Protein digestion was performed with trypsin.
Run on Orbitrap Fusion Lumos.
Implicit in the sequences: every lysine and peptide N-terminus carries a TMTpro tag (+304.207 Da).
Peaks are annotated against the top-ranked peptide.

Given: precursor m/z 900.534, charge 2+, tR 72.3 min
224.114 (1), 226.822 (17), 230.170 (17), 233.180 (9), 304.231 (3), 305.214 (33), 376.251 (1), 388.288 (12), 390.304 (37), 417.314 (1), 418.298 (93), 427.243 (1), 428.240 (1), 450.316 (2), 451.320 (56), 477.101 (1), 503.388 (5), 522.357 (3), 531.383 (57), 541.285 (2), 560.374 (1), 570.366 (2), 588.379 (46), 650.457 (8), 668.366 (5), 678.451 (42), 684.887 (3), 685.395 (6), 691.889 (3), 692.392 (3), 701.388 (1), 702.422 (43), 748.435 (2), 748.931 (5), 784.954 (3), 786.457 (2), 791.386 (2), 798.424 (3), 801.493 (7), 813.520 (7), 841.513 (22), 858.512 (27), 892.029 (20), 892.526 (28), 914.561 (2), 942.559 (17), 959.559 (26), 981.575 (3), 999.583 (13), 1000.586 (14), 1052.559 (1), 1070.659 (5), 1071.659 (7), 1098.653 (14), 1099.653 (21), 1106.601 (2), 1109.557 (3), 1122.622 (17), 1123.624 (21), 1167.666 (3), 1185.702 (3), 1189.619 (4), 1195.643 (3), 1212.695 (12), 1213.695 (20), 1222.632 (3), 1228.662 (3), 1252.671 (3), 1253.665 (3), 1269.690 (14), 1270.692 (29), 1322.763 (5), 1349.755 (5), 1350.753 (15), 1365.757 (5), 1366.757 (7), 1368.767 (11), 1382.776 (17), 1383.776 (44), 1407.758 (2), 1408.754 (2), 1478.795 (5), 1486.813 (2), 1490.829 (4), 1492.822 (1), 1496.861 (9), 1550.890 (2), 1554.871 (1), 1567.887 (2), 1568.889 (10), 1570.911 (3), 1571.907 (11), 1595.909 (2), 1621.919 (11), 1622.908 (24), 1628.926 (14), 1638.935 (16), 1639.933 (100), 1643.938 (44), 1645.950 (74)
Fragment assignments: 305.21: cleaved tag, 390.30: a1, 418.30: b1, 451.32: y1, 503.39: a2, 531.38: b2, 570.37: y2-H2O, 588.38: y2, 650.46: a3, 678.45: b3, 685.40: y3-NH3, 691.89: y9(2+), 692.39: y9(2+) iso1, 702.42: y3, 801.49: y4, 813.52: a4, 841.51: b4, 858.51: y5, 892.03: precursor-NH3(2+), 892.53: precursor-NH3(2+) iso1, 914.56: a5, 942.56: b5, 959.56: y6, 981.58: b6-H2O, 999.58: b6, 1000.59: b6 iso1, 1070.66: a7, 1098.65: b7, 1122.62: y7, 1123.62: y7 iso1, 1212.70: b8, 1252.67: y8-NH3, 1253.67: y8-NH3 iso1, 1269.69: y8, 1349.76: b9, 1365.76: y9-NH3, 1366.76: y9-NH3 iso1, 1382.78: y9
Potential peptides:
* ILFYTGVNHK 0.99
Modifications: only the fixed ones | Elemental formula: C73[13C]14H136N16[15N]4O20 | Monoisotopic mass: 1799.0591 Da | Explained intensity: 55% | Bonds covered: 9 of 9 | Precursor neutral mass: 1799.053 Da